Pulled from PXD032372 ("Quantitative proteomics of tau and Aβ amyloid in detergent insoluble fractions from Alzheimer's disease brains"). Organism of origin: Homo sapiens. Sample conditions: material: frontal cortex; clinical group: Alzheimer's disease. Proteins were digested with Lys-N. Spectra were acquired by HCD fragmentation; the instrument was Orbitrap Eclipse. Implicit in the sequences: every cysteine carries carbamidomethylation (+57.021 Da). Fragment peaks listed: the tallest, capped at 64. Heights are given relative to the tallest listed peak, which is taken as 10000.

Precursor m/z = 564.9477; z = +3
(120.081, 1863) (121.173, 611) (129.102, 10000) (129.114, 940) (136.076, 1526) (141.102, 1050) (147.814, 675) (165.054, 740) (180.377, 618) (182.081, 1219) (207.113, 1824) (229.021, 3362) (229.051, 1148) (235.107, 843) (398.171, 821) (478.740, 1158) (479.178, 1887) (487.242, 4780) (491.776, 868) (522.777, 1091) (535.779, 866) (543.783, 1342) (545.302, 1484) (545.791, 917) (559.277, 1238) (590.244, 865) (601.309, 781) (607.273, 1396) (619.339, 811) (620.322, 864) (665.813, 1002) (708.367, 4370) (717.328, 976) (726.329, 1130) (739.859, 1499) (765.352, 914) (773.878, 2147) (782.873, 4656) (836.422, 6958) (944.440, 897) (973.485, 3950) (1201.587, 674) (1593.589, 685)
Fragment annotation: 836.422 y6, 487.242 y7++, 782.873 y12++, 708.367 y5, 973.485 y7, 773.878 y12-H2O++, 479.178 internal SFED, 120.081 Imm-F, 207.113 internal SF-CO, 136.076 Imm-Y, 545.302 y4, 607.273 b5, 543.783 y8++, 559.277 p-NH3+++, 478.740 y7-NH3++, 665.813 y10++, 129.114 Imm-R, 590.244 b5-NH3, 235.107 internal SF, 601.309 y9++, 1201.587 y9
Suggested sequence: KSFEDIHQYREQI (high, 99%)
Modified residues: none
Theoretical neutral mass: 1691.8267 Da
Explained intensity: 59%
Bond coverage: 8 of 12
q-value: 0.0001
Protein's organism: Homo sapiens
Order not fixed by the main ion series: S2-F3, R10-I13